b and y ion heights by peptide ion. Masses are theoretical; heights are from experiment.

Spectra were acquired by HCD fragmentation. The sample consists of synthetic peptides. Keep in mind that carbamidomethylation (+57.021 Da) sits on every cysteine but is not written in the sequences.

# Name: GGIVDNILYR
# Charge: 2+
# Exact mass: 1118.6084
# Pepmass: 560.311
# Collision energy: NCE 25
peak_mz  height  Annotation
175.1190  0.10  y1
228.1343  0.63  b3
327.2027  0.16  b4
338.1823  0.25  y2
442.2296  0.06  b5
446.7480  0.12  y7++
451.2664  0.34  y3
503.2900  0.06  y8++
556.2725  0.02  b6
564.3504  0.12  y4
669.3566  0.05  b7
678.3933  0.26  y5
782.4407  0.03  b8
793.4203  1.00  y6
892.4887  0.74  y7
945.5040  0.01  b9

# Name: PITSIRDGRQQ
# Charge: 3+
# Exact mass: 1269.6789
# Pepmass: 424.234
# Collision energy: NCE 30
peak_mz  height  Annotation
147.0764  0.03  y1
211.1441  0.05  b2
480.2545  0.06  y8++
488.2576  0.08  y4
530.7783  1.00  y9++
587.3204  0.68  y10++
603.2845  0.03  y5

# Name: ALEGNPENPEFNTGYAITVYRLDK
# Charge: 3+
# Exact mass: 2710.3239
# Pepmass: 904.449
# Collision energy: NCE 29
peak_mz  height  Annotation
147.1128  0.14  y1
185.1284  0.30  b2
314.1711  0.11  b3
371.1925  0.06  b4
375.2238  0.06  y3
447.7558  0.06  y7++
485.2354  0.20  b5
694.3882  0.11  y5
757.4041  0.09  y13++
793.4567  0.09  y6
830.9383  0.09  y14++
894.5043  0.47  y7
943.9860  0.85  y16++
1001.0074  0.32  y17++
1007.5884  0.17  y8
1065.5287  0.11  y18++
1078.6255  0.27  y9
1114.0552  1.00  y19++
1171.0765  0.12  y20++
1199.5873  0.11  y21++
1241.6888  0.09  y10
1264.1086  0.12  y22++
1298.7103  0.09  y11
1513.8009  0.17  y13
1660.8694  0.08  y14

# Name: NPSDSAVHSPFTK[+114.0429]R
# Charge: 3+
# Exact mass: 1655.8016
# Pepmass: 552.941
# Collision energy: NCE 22
peak_mz  height  Annotation
175.1190  0.04  y1
212.1030  0.23  b2
299.1350  0.04  b3
381.7165  0.15  y5++
404.6828  0.11  b8++
414.1619  0.04  b4
425.2325  0.11  y6++
448.1989  0.23  b9++
493.7620  0.09  y7++
543.2961  0.15  y8++
578.8147  0.08  y9++
622.3307  0.19  y10++
671.2995  0.04  b7
679.8442  0.33  y11++
723.3602  1.00  y12++
762.4257  0.32  y5
771.8866  0.11  y13++
849.4577  0.11  y6

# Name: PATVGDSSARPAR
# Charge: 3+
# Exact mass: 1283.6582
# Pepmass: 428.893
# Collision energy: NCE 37
peak_mz  height  Annotation
169.0972  0.33  b2
175.1190  0.26  y1
246.1561  0.01  y2
270.1448  0.10  b3
285.6772  0.03  y5++
329.1932  0.04  y6++
343.2088  0.29  y3
372.7092  1.00  y7++
430.2227  0.06  y8++
458.7334  0.38  y9++
508.2676  0.35  y10++
541.2617  0.02  b6
558.7914  0.55  y11++
594.3100  0.51  y12++
657.3791  0.02  y6
744.4111  0.04  y7
859.4380  0.03  y8
916.4595  0.08  y9
942.4639  0.02  b10
1015.5280  0.01  y10

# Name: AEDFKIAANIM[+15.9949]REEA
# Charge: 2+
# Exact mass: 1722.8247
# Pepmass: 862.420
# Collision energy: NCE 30
peak_mz  height  Annotation
201.0870  0.20  b2
316.1139  1.00  b3
463.1823  0.36  b4
475.2240  0.06  y8++
504.2412  0.09  y4
591.2773  0.22  b5
631.3321  0.21  y11++
651.2767  0.11  y5
704.3614  0.65  b6
704.8663  0.24  y12++
753.3745  0.06  b13++
762.3798  0.11  y13++
764.3607  0.13  y6
775.3985  0.17  b7
817.8958  0.16  b14++
826.9011  0.05  y14++
846.4356  0.12  b8
878.4036  0.30  y7
949.4407  0.41  y8
1020.4778  0.80  y9
1133.5619  0.61  y10
1261.6569  0.10  y11
1408.7253  0.04  y12